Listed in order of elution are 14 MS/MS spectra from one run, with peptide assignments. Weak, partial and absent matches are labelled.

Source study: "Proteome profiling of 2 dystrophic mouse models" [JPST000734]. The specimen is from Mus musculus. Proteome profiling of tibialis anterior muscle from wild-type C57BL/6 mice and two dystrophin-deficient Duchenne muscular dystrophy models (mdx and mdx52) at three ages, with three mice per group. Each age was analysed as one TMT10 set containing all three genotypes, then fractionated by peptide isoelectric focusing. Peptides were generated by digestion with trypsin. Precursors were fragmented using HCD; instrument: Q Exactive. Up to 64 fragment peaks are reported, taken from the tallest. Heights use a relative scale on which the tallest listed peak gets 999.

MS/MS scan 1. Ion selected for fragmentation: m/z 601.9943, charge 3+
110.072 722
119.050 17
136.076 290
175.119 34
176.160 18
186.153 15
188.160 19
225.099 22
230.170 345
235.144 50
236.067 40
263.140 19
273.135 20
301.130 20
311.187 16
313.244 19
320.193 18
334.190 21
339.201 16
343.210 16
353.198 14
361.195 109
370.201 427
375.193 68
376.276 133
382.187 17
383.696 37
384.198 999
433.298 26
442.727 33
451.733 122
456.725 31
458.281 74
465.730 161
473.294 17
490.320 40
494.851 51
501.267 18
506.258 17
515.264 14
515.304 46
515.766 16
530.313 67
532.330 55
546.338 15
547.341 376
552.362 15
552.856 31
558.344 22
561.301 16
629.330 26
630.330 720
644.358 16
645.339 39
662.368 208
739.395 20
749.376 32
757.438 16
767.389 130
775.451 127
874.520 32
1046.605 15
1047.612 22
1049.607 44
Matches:
1. (+229.16)-K(+100.02)GDHYVLN(+0.98)GNK(+229.16)	0.90
Chemical formula: C74[13C]8H128N18[15N]2O25
Matched intensity: 78%
Taxon: Mus musculus
Measured neutral mass: 1802.961 Da
Residues the ladder does not order: none
Fragment matches:
110.072  immonium H
136.076  immonium Y
230.170  whole tag
235.144  internal-YV-CO
263.140  internal-YV
273.135  internal-HY-CO
301.130  internal-HY
375.193  b4-H2O^2+
376.276  y1
384.198  b4^2+
456.725  b5-H2O^2+
458.281  b1
465.730  b5^2+
473.294  y2-NH3
490.320  y2
506.258  b6-H2O^2+
515.264  b6^2+
515.304  b2
515.766  b6^2+ iso1
530.313  y3-NH3
547.341  y3
630.330  b3
644.358  y4-H2O
645.339  y9^2+
662.368  y4
739.395  a4
749.376  b4-H2O
767.389  b4
775.451  y5
874.520  y6

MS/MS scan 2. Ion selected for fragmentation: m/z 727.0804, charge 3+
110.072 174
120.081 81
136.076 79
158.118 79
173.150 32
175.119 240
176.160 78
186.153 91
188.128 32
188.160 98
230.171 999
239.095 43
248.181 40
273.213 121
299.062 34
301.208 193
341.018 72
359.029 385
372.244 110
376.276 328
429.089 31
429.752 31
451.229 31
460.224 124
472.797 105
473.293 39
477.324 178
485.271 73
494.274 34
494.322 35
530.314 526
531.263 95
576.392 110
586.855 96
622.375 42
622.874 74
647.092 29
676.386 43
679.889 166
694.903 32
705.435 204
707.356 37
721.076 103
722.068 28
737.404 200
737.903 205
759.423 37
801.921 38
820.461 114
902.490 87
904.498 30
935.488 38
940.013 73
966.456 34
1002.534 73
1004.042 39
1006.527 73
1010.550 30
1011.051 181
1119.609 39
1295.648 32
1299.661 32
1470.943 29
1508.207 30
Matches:
1. (+229.16)-AATNK(+229.16)DIADDEVTK(+229.16) at M+1	0.99
Chemical formula: C85[13C]12H163N20[15N]3O32
Matched intensity: 59%
Taxon: Mus musculus
Measured neutral mass: 2178.219 Da (M+1 peak)
Residues the ladder does not order: N4-K5
Fragment matches:
230.171  whole tag
273.213  a1
301.208  b1
372.244  b2
376.276  y1
472.797  b5^2+
473.293  b3
477.324  y2
530.314  b6^2+
576.392  y3
586.855  b7^2+
622.375  b8^2+
622.874  b8^2+ iso1
679.889  b9^2+
705.435  y4
721.076  precursor-NH3^3+
737.404  b10^2+
737.903  b10^2+ iso1
801.921  b11^2+
820.461  y5
935.488  y6
1006.527  y7
1119.609  y8

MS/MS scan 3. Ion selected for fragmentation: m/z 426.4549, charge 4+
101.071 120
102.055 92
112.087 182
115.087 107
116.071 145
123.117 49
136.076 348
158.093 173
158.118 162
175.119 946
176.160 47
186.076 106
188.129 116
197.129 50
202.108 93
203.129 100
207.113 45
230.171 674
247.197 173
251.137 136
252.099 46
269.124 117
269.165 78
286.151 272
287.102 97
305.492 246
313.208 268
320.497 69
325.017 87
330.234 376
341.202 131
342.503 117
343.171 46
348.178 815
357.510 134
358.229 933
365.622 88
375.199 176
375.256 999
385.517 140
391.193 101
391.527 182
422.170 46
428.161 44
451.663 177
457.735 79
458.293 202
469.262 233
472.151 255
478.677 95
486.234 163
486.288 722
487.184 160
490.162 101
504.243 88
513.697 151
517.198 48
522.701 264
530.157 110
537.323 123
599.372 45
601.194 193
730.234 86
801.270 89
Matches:
1. (+229.16)-QQLAAYQEEAER + a calcium ion in place of two protons (+37.947 Da) (site open)	0.90
Taxon: Mus musculus
Measured neutral mass: 1701.790 Da
Fragment matches:
101.071  immonium Q
102.055  immonium E
112.087  immonium R-NH3
136.076  immonium Y
158.093  y1-NH3
175.119  y1
230.171  whole tag
286.151  y2-H2O
330.234  a1
358.229  b1
375.199  y3
458.293  a2
469.262  b2-NH3
486.234  y4-H2O
486.288  b2
504.243  y4
517.198  y8^2+
530.157  internal-AYQE(+37.95)
599.372  b3

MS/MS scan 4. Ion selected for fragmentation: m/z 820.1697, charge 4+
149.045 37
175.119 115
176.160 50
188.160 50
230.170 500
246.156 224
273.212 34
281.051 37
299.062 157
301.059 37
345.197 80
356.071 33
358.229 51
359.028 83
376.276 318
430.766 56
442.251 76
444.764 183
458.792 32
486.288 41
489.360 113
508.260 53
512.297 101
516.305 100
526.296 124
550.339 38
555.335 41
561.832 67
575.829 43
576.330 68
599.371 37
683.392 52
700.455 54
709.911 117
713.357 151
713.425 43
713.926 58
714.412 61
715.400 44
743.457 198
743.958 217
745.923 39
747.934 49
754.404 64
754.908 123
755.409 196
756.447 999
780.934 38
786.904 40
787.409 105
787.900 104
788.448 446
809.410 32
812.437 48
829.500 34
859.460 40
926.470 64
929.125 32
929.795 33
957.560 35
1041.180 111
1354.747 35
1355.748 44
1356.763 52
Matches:
1. (+229.16)-DK(+229.16)GEYVC(+57.02)DC(+57.02)GTDTTK(+229.16)ANVTVEAR at M+1	0.90
Chemical formula: C128[13C]12H229N34[15N]3O48S2
Matched intensity: 25%
Taxon: Mus musculus
Measured neutral mass: 3276.650 Da (M+1 peak)
Residues the ladder does not order: K2-E4, C7-D8, C9-D12, T13-K15, A16-E21
Fragment matches:
175.119  y1
230.170  whole tag
246.156  y2
345.197  b1
444.764  b4^2+
526.296  b5^2+
575.829  b6^2+
576.330  b6^2+ iso1
709.911  y11^2+
713.357  b8^2+
859.460  y8
926.470  y15^2+

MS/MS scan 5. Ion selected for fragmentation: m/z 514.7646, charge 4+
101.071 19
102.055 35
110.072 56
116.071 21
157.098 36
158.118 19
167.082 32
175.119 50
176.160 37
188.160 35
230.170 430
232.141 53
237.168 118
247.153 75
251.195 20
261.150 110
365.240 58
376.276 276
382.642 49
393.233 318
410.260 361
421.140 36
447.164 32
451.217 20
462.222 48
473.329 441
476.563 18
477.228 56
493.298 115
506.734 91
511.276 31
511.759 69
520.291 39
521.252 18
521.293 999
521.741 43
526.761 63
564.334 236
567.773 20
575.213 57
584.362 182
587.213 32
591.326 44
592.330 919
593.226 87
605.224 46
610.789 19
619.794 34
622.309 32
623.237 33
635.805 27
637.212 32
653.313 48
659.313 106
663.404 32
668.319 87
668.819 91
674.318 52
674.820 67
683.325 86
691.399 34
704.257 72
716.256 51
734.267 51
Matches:
1. (+229.16)-YQAVPSEVPSEEPK(+229.16) and a calcium ion in place of two protons (+37.947 Da), position not fixed by the fragments	0.90
Taxon: Mus musculus
Measured neutral mass: 2055.029 Da
Fragment matches:
101.071  immonium Q
102.055  immonium E
230.170  whole tag
237.168  y2^2+
365.240  a1
376.276  y1
393.233  b1
473.329  y2
477.228  y6^2+
493.298  a2
521.293  b2
526.761  y7^2+
564.334  a3
584.362  y3-H2O
592.330  b3
663.404  a4
674.318  y10-H2O^2+
674.820  y10-H2O^2+ iso1
683.325  y10^2+
691.399  b4

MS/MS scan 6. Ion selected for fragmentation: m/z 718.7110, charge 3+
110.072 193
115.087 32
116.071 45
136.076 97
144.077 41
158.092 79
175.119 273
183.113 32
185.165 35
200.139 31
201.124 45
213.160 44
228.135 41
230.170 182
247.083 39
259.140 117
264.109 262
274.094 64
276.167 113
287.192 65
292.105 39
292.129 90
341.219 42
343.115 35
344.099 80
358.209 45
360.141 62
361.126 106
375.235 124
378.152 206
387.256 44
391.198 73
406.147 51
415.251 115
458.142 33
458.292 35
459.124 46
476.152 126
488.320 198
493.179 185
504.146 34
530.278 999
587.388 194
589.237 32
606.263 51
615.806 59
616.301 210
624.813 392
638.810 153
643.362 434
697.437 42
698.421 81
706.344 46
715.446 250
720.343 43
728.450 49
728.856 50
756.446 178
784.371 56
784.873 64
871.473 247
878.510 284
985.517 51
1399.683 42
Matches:
1. (+229.16)-GQDLIDNN(-17.03)GHYQVIVTR	0.70
Measured neutral mass: 2153.111 Da
Fragment matches:
110.072  immonium H
136.076  immonium Y
158.092  y1-NH3
175.119  y1
183.113  internal-VT-H2O
185.165  internal-VI-CO
200.139  internal-QV-CO
201.124  internal-VT
213.160  internal-VI
228.135  internal-QV
230.170  whole tag
259.140  y2-NH3
276.167  y2
287.192  b1
292.105  internal-N(-17.03)GH
292.129  internal-YQ
341.219  internal-QVI
358.209  y3-NH3
375.235  y3
387.256  a2
391.198  internal-YQV
406.147  internal-NN(-17.03)GH
415.251  b2
488.320  y4
530.278  b3
587.388  y5
638.810  b10^2+
643.362  b4
697.437  y6-H2O
698.421  y6-NH3
715.446  y6
720.343  b11^2+
728.450  a5
756.446  b5
784.371  b12^2+
784.873  b12^2+ iso1
871.473  b6
878.510  y7
985.517  b7

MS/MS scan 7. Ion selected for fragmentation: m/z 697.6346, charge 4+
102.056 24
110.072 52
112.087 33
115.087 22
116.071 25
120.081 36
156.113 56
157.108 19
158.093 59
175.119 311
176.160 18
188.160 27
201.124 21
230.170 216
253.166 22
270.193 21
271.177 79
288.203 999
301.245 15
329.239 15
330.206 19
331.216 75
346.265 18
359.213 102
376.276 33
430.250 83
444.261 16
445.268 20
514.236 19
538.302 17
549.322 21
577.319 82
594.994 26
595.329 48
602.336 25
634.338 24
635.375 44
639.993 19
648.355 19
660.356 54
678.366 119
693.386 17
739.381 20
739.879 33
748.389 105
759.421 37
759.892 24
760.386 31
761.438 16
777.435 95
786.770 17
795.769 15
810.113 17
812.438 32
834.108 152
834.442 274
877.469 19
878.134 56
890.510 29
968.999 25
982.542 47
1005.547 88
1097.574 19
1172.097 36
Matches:
1. (+229.16)-EAFTVIDQNRDGIID(-18.01)K(+229.16)EDLR	0.75
2. (+229.16)-EAFTVIDQNRDGIIDK(+229.16)ED(-18.01)LR	0.05
Positional isomers that this scan does not fully resolve.
Measured neutral mass: 2786.509 Da
Fragment matches (first sequence):
102.056  immonium E
112.087  immonium R-NH3
120.081  immonium F
157.108  y1-H2O
158.093  y1-NH3
175.119  y1
201.124  internal-TV
230.170  whole tag
270.193  y2-H2O
271.177  y2-NH3
288.203  y2
331.216  a1
359.213  b1
430.250  b2
445.268  y5^2+
514.236  internal-DQNR
549.322  a3
577.319  b3
594.994  y13^3+
595.329  y13^3+ iso1
602.336  internal-K(+229.16)ED
635.375  y9^2+
660.356  b4-H2O
678.366  b4
759.421  b5-H2O
759.892  b11^2+
777.435  b5
795.769  b17^3+
834.108  b18^3+
834.442  b18^3+ iso1
1005.547  b7

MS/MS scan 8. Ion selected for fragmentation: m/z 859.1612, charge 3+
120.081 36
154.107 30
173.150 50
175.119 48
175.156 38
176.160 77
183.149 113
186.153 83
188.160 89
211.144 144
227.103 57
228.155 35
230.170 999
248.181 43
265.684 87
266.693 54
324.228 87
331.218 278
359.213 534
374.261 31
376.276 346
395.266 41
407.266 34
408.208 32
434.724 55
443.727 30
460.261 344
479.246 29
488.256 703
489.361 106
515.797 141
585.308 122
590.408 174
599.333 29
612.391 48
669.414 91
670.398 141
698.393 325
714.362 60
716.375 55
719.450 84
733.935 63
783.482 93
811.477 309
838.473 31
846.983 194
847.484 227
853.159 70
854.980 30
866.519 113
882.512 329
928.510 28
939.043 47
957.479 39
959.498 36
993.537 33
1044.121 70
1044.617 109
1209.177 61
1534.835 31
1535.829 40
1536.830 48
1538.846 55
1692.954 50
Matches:
1. (+229.16)-EEPLLAPEENK(+229.16)FETLK(+229.16) at M+1	0.99
Chemical formula: C109[13C]12H195N22[15N]3O35
Matched intensity: 82%
Taxon: Mus musculus
Measured neutral mass: 2574.462 Da (M+1 peak)
Residues the ladder does not order: P7-E8
Fragment matches:
120.081  immonium F
183.149  internal-PL-CO
211.144  internal-PL
227.103  internal-EP
230.170  whole tag
324.228  internal-PLL
331.218  a1
359.213  b1
376.276  y1
395.266  internal-PLLA
460.261  a2
488.256  b2
489.361  y2
585.308  b3
590.408  y3
612.391  y6^2+
669.414  y7^2+
670.398  a4
698.393  b4
719.450  y4
733.935  y8^2+
783.482  a5
811.477  b5
838.473  y10-NH3^2+
846.983  y10^2+
847.484  y10^2+ iso1
853.159  precursor-NH3^3+
854.980  b11^2+
866.519  y5
882.512  b6
928.510  b12^2+
939.043  y12^2+
1044.121  y14^2+
1044.617  y14^2+ iso1
1692.954  y10

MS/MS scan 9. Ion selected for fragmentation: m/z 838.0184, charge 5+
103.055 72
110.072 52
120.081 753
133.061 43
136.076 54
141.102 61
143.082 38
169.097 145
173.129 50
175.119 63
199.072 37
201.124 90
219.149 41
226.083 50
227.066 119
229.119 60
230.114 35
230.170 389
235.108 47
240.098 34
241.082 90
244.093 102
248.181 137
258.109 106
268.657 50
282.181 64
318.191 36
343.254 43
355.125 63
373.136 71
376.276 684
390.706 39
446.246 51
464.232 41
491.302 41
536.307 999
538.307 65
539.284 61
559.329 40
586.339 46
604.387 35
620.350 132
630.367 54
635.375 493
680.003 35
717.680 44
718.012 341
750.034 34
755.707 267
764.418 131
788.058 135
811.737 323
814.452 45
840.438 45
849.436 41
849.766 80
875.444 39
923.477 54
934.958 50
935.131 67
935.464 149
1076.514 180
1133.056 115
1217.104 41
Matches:
1. (+229.16)-K(+100.02)AHC(+57.02)LSEVEHDTMPADLPAIAADFVEDQEVC(+57.02)K(+229.16) at M+2	0.40
Measured neutral mass: 4185.056 Da (M+2 peak)
Fragment matches:
110.072  immonium H
120.081  immonium F
141.102  internal-PA-CO
143.082  internal-AA
169.097  internal-PA
173.129  internal-LS-CO
201.124  internal-LS
229.119  internal-EV
230.114  internal-QE-CO
230.170  whole tag
240.098  internal-QE-H2O
244.093  internal-DQ
258.109  internal-QE
268.657  y2^2+
282.181  internal-LPA
318.191  y3^2+
355.125  internal-EDQ-H2O
373.136  internal-EDQ
376.276  y1
536.307  y2
539.284  internal-PAIAAD
635.375  y3
764.418  y4
875.444  y5-NH3

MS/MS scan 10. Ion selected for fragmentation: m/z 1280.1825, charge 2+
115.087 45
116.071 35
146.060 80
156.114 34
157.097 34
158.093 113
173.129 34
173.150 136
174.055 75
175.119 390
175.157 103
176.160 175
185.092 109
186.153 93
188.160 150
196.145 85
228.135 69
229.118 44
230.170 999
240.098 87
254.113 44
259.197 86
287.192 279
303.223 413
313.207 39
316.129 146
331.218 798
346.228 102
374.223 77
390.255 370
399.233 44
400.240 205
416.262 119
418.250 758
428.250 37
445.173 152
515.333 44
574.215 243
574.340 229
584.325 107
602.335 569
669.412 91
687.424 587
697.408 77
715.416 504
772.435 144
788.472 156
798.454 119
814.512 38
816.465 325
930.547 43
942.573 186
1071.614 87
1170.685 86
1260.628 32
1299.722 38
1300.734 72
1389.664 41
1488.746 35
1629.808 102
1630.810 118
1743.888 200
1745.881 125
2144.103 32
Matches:
1. (+229.16)-TSPSLTPW(+31.99)EEVEQVSLVQIR	0.85
Chemical formula: C110[13C]4H184N27[15N]O38
Matched intensity: 80%
Taxon: Mus musculus
Measured neutral mass: 2558.350 Da
Residues the ladder does not order: P3-S4, P7-E9, V14-L16, Q18-I19
Fragment matches:
157.097  internal-SP-CO
158.093  y1-NH3
175.119  y1
185.092  internal-SP
228.135  internal-QV
229.118  internal-EV
230.170  whole tag
303.223  a1
316.129  internal-PW(+31.99)
331.218  b1
390.255  a2
399.233  y3-NH3
400.240  b2-H2O
416.262  y3
418.250  b2
428.250  internal-QVSL
445.173  internal-PW(+31.99)E
515.333  y4
574.215  internal-PW(+31.99)EE
574.340  a4
584.325  b4-H2O
602.335  b4
687.424  a5
697.408  b5-H2O
715.416  b5
788.472  a6
798.454  b6-H2O
814.512  y7
816.465  b6
942.573  y8
1071.614  y9
1170.685  y10
1260.628  b9
1299.722  y11
1389.664  b10
1488.746  b11
1629.808  y13-NH3
1630.810  y13-NH3 iso1
1743.888  y14
2144.103  b17

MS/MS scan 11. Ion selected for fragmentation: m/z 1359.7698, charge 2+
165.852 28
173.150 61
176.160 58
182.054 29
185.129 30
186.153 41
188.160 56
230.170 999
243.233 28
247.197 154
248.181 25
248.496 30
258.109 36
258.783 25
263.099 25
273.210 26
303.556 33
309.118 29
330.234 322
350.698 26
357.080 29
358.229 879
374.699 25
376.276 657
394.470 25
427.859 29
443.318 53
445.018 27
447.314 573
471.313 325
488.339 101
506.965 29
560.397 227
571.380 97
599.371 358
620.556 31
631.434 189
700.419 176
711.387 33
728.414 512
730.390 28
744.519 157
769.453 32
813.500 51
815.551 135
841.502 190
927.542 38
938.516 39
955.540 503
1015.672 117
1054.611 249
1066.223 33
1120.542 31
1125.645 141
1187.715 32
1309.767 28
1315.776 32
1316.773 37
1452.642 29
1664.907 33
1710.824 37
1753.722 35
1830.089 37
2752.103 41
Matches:
1. (+229.16)-QLQELNVAYNGAGDTVALALAK(+229.16) at M+1	0.95
Chemical formula: C115[13C]8H203N29[15N]2O37
Matched intensity: 84%
Taxon: Mus musculus
Measured neutral mass: 2717.525 Da (M+1 peak)
Residues the ladder does not order: Y9-N10, G11-A12, G13-D14, T15-V16
Fragment matches:
185.129  internal-AL
230.170  whole tag
258.109  internal-QE
330.234  a1
358.229  b1
376.276  y1
443.318  a2
447.314  y2
471.313  b2
560.397  y3
571.380  a3
599.371  b3
631.434  y4
700.419  a4
711.387  b4-NH3
728.414  b4
744.519  y5
813.500  a5
815.551  y6
841.502  b5
927.542  a6
938.516  b6-NH3
955.540  b6
1015.672  y8
1054.611  b7
1125.645  b8
1187.715  y10
1315.776  y12
1316.773  y12 iso1

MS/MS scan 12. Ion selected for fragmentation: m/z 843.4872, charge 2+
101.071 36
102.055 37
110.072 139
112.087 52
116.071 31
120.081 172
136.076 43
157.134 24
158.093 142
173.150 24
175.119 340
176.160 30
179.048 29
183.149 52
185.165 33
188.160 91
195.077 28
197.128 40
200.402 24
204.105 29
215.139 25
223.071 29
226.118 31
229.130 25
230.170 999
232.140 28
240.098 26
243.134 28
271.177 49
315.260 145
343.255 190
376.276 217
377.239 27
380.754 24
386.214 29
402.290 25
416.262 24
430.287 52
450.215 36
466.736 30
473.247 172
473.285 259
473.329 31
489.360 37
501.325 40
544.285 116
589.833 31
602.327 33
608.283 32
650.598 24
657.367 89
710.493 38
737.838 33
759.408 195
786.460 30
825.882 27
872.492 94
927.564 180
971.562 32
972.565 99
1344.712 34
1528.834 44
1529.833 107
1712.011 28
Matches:
1. (+229.16)-LSAE(+14.02)DLVLEGAGLR	0.70
2. (+229.16)-LSAED(+14.02)LVLEGAGLR	0.15
Positional isomers that this scan does not fully resolve.
Taxon: Mus musculus
Measured neutral mass: 1684.960 Da
Fragment matches (first sequence):
102.055  immonium E
112.087  immonium R-NH3
158.093  y1-NH3
175.119  y1
230.170  whole tag
271.177  y2-NH3
315.260  a1
343.255  b1
402.290  a2
416.262  y4
430.287  b2
473.285  y5
473.329  a3
501.325  b3
602.327  y6
759.408  b5
872.492  b6
927.564  y9
971.562  b7

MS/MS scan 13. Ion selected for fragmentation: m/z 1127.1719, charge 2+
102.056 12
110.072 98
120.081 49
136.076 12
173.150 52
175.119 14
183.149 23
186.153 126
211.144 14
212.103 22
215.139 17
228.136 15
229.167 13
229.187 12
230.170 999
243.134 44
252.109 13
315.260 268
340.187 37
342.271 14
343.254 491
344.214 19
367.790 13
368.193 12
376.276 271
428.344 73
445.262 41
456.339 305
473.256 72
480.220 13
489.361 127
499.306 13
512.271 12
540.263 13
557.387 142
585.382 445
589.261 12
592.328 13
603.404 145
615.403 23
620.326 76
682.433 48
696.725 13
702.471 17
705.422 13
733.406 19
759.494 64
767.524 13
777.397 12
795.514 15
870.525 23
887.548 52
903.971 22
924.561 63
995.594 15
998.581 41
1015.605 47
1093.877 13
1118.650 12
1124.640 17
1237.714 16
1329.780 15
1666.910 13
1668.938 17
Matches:
1. (+229.16)-LLEPLEAEIQQGVNLK(+229.16) at M+1	0.99
Chemical formula: C96[13C]8H176N22[15N]2O30
Matched intensity: 81%
Taxon: Mus musculus
Measured neutral mass: 2252.329 Da (M+1 peak)
Residues the ladder does not order: none
Fragment matches:
102.056  immonium E
183.149  internal-PL-CO
211.144  internal-PL
215.139  internal-LE-CO
228.136  internal-NL
230.170  whole tag
243.134  internal-LE
315.260  a1
340.187  internal-LEP
343.254  b1
376.276  y1
428.344  a2
456.339  b2
489.361  y2
540.263  internal-PLEAE
557.387  a3
585.382  b3
603.404  y3
682.433  b4
702.471  y4
759.494  y5
767.524  a5
795.514  b5
870.525  y6-NH3
887.548  y6
924.561  b6
995.594  b7
998.581  y7-NH3
1015.605  y7
1124.640  b8
1237.714  b9

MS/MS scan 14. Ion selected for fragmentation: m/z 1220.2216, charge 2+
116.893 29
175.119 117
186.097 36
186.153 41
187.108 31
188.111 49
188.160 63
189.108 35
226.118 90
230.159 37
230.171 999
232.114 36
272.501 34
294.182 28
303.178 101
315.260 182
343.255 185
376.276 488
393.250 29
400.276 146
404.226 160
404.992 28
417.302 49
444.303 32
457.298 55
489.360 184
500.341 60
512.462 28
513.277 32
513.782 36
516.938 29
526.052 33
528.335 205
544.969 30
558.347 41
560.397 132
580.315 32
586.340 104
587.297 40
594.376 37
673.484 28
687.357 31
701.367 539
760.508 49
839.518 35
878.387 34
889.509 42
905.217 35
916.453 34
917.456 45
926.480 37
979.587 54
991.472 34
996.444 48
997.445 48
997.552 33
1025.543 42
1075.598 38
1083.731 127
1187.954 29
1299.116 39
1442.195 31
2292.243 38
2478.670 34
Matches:
1. (+229.16)-INQ(+0.98)DPQVM(+15.99)LAPLISIALK(+229.16)	0.95
Chemical formula: C105[13C]8H193N23[15N]2O31S
Matched intensity: 58%
Taxon: Mus musculus
Measured neutral mass: 2438.429 Da
Residues the ladder does not order: P5-Q6, M8-A10, P11-I13
Fragment matches:
230.171  whole tag
315.260  a1
343.255  b1
376.276  y1
457.298  b2
489.360  y2
558.347  a3
560.397  y3
586.340  b3
673.484  y4
701.367  b4
760.508  y5
926.480  b6
997.552  a7
1025.543  b7
1083.731  y8